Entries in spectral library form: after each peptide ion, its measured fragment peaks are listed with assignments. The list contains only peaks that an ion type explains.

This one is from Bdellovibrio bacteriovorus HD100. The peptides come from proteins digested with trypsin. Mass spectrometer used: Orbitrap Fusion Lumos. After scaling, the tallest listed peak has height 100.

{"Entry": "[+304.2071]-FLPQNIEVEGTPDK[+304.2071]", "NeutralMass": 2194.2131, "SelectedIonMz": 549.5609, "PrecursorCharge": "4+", "mz_values": [305.214,332.203,340.161,357.177,424.288,451.319,452.282,565.366,566.343,663.399,790.477,803.453,904.522], "intensity_values": [7,44,15,6,6,34,47,100,39,41,13,5,11], "label": ["intact tag","y3++","PQN internal","NIE internal","a1+","y1+","b1+","b2+","y2+","y3+","b4+","y5-H2O+","b5+"]}
Estimated confidence: 99%

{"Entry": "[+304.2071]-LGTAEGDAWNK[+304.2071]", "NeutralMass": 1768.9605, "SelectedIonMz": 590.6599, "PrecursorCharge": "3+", "mz_values": [159.091,201.087,258.123,284.087,302.097,305.214,367.711,390.303,418.298,451.319,475.319,548.331,558.358,565.362,576.369,619.408,629.393,647.404,734.414,748.449,751.441,776.445,815.457,822.473,833.467,930.480,948.494,991.536,1001.514,1019.531], "intensity_values": [66,5,4,7,7,19,12,4,22,56,22,16,10,100,36,5,8,56,6,3,24,18,1,3,7,4,60,6,3,41], "label": ["immonium W","AE internal","AW internal","EGD-H2O internal","EGD internal","intact tag","y3-NH3++","a1+","b1+","y1+","b2+","y2-NH3+","b3-H2O+","y2+","b3+","a4+","b4-H2O+","b4+","y3-NH3+","a5+","y3+","b5+","b6-H2O+","y4+","b6+","b7-H2O+","b7+","a8+","b8-H2O+","b8+"]}
Estimated confidence: 99%

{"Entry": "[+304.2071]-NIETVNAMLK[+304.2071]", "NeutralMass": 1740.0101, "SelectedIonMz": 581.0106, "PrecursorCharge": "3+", "mz_values": [201.123,214.118,305.214,315.166,419.256,451.319,532.340,564.403,661.383,695.445,744.420,762.430,766.479,843.487,861.497,880.525,975.549,1029.557,1046.580], "intensity_values": [4,5,8,4,20,100,31,56,33,27,37,48,6,4,12,8,4,5,7], "label": ["TV internal","VN internal","intact tag","TVN internal","b1+","y1+","b2+","y2+","b3+","y3+","b4-H2O+","b4+","y4+","b5-H2O+","b5+","y5+","b6+","b7-NH3+","b7+"]}
Estimated confidence: 99%

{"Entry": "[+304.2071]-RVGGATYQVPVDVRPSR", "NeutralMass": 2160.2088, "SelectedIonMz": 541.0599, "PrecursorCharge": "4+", "mz_values": [136.075,231.161,256.176,292.129,298.685,305.214,307.690,312.155,341.192,342.176,359.204,423.759,454.752,463.264,498.278,505.290,569.320,618.853,708.882,712.372,728.435,774.427,801.422,811.448,829.482,846.509,850.957,908.494,925.521,1007.568,1009.569,1137.637,1208.706,1236.698], "intensity_values": [6,1,2,1,2,2,100,6,1,2,11,7,2,11,2,10,29,11,3,4,2,12,2,2,2,2,2,9,6,1,2,3,4,2], "label": ["immonium Y","b1++","VR internal","YQ internal","y5-H2O++","intact tag","y5++","PVD internal","y3-H2O+","y3-NH3+","y3+","b6++","y8-NH3++","y8++","y4-NH3+","b7++","b8++","b9++","y12++","y6-NH3+","b5-NH3+","b12++","y15++","y7-NH3+","b6-NH3+","b6+","y16++","y8-NH3+","y8+","y9-NH3+","b7+","b8+","a9+","b9+"]}
Estimated confidence: 99%

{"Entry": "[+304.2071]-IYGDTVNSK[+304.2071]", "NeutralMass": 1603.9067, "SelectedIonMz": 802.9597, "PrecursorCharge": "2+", "mz_values": [305.214,390.303,418.298,451.319,538.349,553.363,581.361,638.381,652.395,751.461,753.409,793.954,794.445,852.509,854.454,935.517,953.518,967.539,1024.560,1067.565,1154.594,1170.590,1187.615], "intensity_values": [38,48,100,34,31,10,29,11,67,21,59,12,17,51,28,12,27,9,26,30,7,13,58], "label": ["intact tag","a1+","b1+","y1+","y2+","a2+","b2+","b3+","y3+","y4+","b4+","parent-H2O++","parent-NH3++","y5+","b5+","b6-H2O+","b6+","y6+","y7+","b7+","b8+","y8-NH3+","y8+"]}
Estimated confidence: 99%